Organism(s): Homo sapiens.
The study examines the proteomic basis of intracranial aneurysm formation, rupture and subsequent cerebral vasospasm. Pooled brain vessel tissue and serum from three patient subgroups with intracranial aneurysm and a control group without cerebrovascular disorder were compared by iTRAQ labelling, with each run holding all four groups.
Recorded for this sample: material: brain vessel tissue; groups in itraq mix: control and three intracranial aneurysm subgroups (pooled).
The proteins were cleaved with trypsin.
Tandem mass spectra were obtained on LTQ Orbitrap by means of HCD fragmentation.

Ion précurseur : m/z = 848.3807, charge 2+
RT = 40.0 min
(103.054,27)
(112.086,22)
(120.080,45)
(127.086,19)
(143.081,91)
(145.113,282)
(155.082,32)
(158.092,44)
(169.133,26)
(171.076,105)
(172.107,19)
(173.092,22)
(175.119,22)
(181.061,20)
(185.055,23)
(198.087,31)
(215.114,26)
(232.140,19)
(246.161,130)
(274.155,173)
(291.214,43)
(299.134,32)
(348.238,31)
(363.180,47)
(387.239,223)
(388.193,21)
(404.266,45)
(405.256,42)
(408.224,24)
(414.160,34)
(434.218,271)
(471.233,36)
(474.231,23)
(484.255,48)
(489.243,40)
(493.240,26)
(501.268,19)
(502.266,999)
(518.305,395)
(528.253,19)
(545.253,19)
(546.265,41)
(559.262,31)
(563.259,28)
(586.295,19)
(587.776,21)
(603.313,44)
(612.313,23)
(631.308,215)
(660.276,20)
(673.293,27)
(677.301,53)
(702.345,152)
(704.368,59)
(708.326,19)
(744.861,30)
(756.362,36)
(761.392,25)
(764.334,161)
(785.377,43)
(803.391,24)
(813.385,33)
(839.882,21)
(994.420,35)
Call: [iTRAQ4plex]-ELDEATESNEAMGR
Probability: 0.99
Close rivals: none in contention
Mods: an iTRAQ 4-plex tag on the N-terminus | Error: -4.2 ppm | Explained intensity: 61% | Cleavages seen: 13 of 13 | Protein: Myosin-11 (MYH11, P35749) | Residues: 1906-1919 | Neutral mass: 1694.747 Da | Residues whose order the peaks leave open: none
Fragment annotation:
(103.054,27) ?
(112.086,22) imm. R-NH3
(120.080,45) ?
(127.086,19) ?
(143.081,91) ?
(145.113,282) ?
(155.082,32) int. AT-H2O
(158.092,44) y1-NH3+
(169.133,26) ?
(171.076,105) ?
(172.107,19) ?
(173.092,22) int. AT
(175.119,22) y1+
(181.061,20) ?
(185.055,23) ?
(198.087,31) ?
(215.114,26) y2-NH3+
(232.140,19) y2+
(246.161,130) a1+
(274.155,173) b1+
(291.214,43) ?
(299.134,32) ?
(348.238,31) ?
(363.180,47) y3+
(387.239,223) b2+
(388.193,21) ?
(404.266,45) ?
(405.256,42) ?
(408.224,24) ?
(414.160,34) ?
(434.218,271) y4+
(471.233,36) ?
(474.231,23) ?
(484.255,48) b3-H2O+
(489.243,40) ?
(493.240,26) ?
(501.268,19) ?
(502.266,999) b3+
(518.305,395) ?
(528.253,19) ?
(545.253,19) y5-H2O+
(546.265,41) ?
(559.262,31) ?
(563.259,28) y5+
(586.295,19) ?
(587.776,21) ?
(603.313,44) a4+
(612.313,23) ?
(631.308,215) b4+
(660.276,20) y6-NH3+
(673.293,27) ?
(677.301,53) y6+
(702.345,152) b5+
(704.368,59) ?
(708.326,19) ?
(744.861,30) ?
(756.362,36) ?
(761.392,25) ?
(764.334,161) y7+
(785.377,43) b6-H2O+
(803.391,24) b6+
(813.385,33) ?
(839.882,21) precursor-NH3++
(994.420,35) y9+